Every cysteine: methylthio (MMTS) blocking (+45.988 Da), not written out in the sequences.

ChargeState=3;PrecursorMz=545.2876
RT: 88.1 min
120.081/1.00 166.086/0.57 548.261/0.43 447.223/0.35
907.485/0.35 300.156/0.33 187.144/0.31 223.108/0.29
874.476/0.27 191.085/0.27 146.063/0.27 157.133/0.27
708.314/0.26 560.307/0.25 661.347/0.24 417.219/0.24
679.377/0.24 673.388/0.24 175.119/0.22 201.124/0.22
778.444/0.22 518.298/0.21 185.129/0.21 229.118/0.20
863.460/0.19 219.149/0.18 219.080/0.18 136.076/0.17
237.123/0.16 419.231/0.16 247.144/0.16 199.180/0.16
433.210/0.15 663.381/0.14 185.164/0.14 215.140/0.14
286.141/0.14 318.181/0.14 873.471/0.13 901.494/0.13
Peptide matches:
  SYSGPQIDILIDQGK | probable, 90%
PTMs: none; Chemical formula: C72H116N18O25; Mass error: +3.1 ppm; Share of listed intensity explained: 14%; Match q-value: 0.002; Source protein: S-formylglutathione hydrolase (Esd, B0BNE5)
Assigned peaks: 447.223 -> y4, 560.307 -> y5, 673.388 -> y6, 901.494 -> y8, 223.108 -> a2, 136.076 -> imm. Y

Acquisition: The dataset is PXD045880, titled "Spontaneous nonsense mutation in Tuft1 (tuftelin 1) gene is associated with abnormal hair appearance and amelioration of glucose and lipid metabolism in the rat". The sample was taken from Rattus norvegicus. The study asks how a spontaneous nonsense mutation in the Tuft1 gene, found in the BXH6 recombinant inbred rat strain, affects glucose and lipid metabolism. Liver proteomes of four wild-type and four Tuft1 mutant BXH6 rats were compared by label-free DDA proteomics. Sample details: strain: BXH6 recombinant inbred; material: liver; genotype: Tuft1 nonsense mutant. Digested with trypsin. Measured on Orbitrap Exploris 480 (HCD).